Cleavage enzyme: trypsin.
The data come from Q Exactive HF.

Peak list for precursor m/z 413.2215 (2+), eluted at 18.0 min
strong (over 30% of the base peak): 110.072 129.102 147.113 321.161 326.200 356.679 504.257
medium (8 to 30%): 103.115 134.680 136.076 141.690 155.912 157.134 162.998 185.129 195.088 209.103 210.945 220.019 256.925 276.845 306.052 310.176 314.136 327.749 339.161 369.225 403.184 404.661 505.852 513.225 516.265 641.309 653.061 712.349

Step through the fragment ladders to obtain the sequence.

Precursor m/z 413.2215, charge 2+, neutral mass 824.428 Da.

y ions, from the C-terminus, starting at water plus a proton (19.018):
y1 147.113: +128.095 = K
y2 310.176: +163.063 = Y
y4 504.257: +194.081 = maybe G + H; order not shown
y5 641.309: +137.052 = H
y6 712.349: +71.040 = A
Whole peptide (MH+) minus the last y ion: 113.09 = L/I

With a proton (1.007) as the starting point, the b ladder from the N-terminus reads:
b2 185.129: +184.122 = maybe A + L/I; order not shown
b(n) 516.265: +331.136 = a stretch that the mass alone does not identify
Remainder from the last b ion to MH+ minus water: 291.16 = maybe K + Y; order not shown

Combined: LAH(194.081 Da)YK. These steps give only the mass of each gap. Mass does not tell L from I, so L stands for either.

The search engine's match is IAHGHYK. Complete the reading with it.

The gap of 194.081 is GH, calculated 194.080.
Whole peptide: calculated 824.429 Da, measured 824.428.

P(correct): 0.98
Marked peaks:
y1 147.113
y2 310.176
y4 504.257
y5 641.309
y5²⁺ 321.161
y6 712.349
y6²⁺ 356.679
b2 185.129
b5 516.265
y1-H2O 129.102
a2 157.134
internal HG 195.088
internal AH 209.103
internal AHGH 403.184
immonium H 110.072
immonium Y 136.076